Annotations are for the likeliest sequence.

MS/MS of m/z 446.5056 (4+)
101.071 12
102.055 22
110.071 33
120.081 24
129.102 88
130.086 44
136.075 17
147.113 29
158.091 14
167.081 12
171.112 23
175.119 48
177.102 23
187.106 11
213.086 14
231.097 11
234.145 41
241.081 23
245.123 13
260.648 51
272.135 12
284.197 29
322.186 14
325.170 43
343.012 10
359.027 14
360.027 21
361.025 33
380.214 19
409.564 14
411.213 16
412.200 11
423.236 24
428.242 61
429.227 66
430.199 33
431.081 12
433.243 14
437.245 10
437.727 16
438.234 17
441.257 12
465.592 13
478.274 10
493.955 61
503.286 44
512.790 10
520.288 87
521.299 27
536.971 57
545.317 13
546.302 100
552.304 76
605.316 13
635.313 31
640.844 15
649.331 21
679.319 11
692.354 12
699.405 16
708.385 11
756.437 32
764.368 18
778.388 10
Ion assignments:
* 102.055 = immonium E
* 120.081 = immonium F
* 129.102 = y1-H2O
* 130.086 = y1-NH3
* 147.113 = y1
* 177.102 = a2
* 380.214 = b6^2
* 409.564 = b10^3
* 433.243 = b11^3
* 465.592 = b12^3
* 478.274 = b8^2
* 503.286 = b13^3
* 512.790 = y9^2
* 546.302 = b14^3
* 605.316 = b10-NH3^2
* 640.844 = b11-NH3^2
Potential peptides:
  GFELRRPVDRAPLEK (prob. 0.90)
Modified residues: none
Residues the ladder does not order: G1-R6, P7-V8, D9-R10

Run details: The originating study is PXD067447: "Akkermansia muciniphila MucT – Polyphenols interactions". The sample was obtained from Akkermansia muciniphila ATCC BAA-835. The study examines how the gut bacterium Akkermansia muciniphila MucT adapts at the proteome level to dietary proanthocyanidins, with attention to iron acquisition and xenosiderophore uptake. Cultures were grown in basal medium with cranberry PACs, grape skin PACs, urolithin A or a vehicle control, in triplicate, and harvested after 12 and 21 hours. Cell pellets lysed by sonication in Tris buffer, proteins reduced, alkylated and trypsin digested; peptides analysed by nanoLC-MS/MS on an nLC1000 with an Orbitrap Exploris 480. The sample: strain: MucT (ATCC BAA-835); material: cells; medium: basal medium; treatment: vehicle control; time: 12 h. The digesting enzyme was trypsin. Setup: Orbitrap Exploris 480, HCD.